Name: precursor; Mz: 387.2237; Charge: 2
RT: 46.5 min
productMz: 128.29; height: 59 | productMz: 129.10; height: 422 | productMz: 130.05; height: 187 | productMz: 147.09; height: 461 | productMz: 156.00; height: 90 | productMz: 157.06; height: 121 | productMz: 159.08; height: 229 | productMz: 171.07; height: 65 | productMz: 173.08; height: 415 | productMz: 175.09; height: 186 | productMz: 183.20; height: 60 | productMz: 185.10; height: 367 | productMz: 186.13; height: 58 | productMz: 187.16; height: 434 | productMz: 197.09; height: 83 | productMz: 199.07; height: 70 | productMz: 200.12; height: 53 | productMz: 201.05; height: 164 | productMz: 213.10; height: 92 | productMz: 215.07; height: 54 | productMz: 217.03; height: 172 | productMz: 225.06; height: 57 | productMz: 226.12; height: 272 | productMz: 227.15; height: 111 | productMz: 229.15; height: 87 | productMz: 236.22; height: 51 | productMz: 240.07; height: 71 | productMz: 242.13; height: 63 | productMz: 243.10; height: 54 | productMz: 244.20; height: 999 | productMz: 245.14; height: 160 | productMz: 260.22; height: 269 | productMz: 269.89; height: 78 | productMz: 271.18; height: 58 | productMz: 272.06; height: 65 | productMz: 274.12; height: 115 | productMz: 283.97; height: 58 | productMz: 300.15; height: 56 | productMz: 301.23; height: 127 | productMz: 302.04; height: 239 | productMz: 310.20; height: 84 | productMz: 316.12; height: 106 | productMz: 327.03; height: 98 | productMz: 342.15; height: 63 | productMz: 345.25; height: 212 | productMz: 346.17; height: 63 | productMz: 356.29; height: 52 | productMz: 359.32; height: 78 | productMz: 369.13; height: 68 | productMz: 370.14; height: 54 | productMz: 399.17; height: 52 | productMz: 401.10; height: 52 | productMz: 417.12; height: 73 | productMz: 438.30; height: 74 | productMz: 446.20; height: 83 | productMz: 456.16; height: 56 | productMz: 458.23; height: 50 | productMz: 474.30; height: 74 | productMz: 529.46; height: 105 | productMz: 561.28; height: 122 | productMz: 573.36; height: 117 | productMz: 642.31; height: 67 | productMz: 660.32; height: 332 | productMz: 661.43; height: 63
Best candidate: ISVETPK
Est. probability: 0.99
Mods: none
Molecular formula: C34H60N8O12
Mass error: -0.3 ppm
Matched intensity: 42%
Bond coverage: 6 of 6
From protein: SOUL heme-binding family protein (A0A3Q7IMP4)
Observed mass: 772.433 Da
Order taken from the database: none
Annotated peaks:
ion	m/z
y1 +K	147.09
y2 +P	244.20
y3 +T	345.25
y4 +E	474.30
y5 +V	573.36
y6 +S	660.32
b2 +IS	201.05
b3 +V	300.15
y1-H2O	129.10
y2-H2O	226.12
y4-H2O	456.16
y6-H2O	642.31
b2-H2O	183.20
a2	173.08
y6 13C	661.43

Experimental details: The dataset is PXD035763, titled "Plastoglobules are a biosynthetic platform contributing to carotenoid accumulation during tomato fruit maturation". Source species: Solanum lycopersicum. Plastoglobules were isolated from chloroplasts of mature green tomato fruit and chromoplasts of ripe red fruit. Their proteomes were compared to test whether chromoplast plastoglobules act as a carotenoid biosynthesis platform. Two independent biological replicates were analysed per plastid type. Sample details: strain: Micro-Tom; material: fruit plastoglobules. The sample was digested using trypsin. Measured on Orbitrap Exploris 480. Expect fragment mass errors of up to 0.5 m/z.